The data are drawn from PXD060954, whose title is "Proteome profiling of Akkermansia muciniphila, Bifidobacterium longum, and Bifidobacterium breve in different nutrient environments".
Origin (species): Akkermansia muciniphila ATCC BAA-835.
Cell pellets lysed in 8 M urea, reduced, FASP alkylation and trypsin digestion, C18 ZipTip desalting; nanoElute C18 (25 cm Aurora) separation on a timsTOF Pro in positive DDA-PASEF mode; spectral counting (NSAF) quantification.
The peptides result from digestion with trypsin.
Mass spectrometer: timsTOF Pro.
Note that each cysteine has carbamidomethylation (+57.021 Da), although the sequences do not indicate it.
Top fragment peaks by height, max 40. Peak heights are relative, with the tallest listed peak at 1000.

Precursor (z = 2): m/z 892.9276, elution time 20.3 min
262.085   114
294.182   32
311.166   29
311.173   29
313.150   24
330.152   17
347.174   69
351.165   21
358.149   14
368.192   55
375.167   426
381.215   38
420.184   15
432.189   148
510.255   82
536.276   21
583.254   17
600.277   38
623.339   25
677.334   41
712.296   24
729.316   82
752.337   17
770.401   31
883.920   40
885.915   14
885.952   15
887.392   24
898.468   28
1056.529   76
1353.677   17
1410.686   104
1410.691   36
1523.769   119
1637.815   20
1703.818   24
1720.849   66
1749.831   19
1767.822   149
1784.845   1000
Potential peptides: {"M[Oxidation]NIGPAEGTQFIESFK": 0.99}
PTMs: oxidation on M1 | Calculated mass: 1783.8451 Da | Share of listed intensity explained: 83% | Backbone bonds with an ion: 12 of 15 | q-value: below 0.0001 | Protein: Triosephosphate isomerase (tpiA, B2UP29) | Position in protein: 13-28 | Species: Akkermansia muciniphila | Neutral mass: 1783.841 Da | Stretches of unproven order: P5-A6, G8-T9, F15-K16
Peak assignments: 262.09 -> b(2), 294.18 -> y(2), 311.17 -> b(3)-64, 347.17 -> a(3), 358.15 -> b(3)-17, 368.19 -> b(4)-64, 375.17 -> b(3), 381.22 -> y(3), 432.19 -> b(4), 510.26 -> y(4), 583.25 -> b(6)-17, 600.28 -> b(6), 623.34 -> y(5), 677.33 -> y(12)^2, 712.30 -> b(7)-17, 729.32 -> b(7), 770.40 -> y(6), 883.92 -> precursor-18^2, 887.39 -> b(9), 898.47 -> y(7), 1056.53 -> y(9), 1353.68 -> y(12), 1410.69 -> y(13), 1523.77 -> y(14), 1637.82 -> y(15), 1784.85 -> precursor